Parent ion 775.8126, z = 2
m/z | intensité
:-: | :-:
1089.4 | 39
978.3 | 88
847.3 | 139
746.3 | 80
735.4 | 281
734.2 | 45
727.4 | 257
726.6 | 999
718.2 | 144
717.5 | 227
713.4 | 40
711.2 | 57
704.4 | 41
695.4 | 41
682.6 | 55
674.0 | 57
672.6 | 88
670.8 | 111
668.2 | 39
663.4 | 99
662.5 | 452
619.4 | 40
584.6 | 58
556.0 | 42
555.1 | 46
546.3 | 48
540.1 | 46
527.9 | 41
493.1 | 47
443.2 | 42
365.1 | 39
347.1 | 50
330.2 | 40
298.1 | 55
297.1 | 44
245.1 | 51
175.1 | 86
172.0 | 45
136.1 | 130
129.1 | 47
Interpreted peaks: none
Candidates: no peptide assigned
Measured neutral mass: 1549.611 Da

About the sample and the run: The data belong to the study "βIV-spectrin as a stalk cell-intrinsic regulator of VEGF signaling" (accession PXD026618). Sample species: Mus musculus. Experimental condition: material: endothelial cells; extract: phosphopeptide enrichment, TiO2. Instrument used: Orbitrap Fusion Lumos. Expect fragment mass errors of up to 0.5 m/z.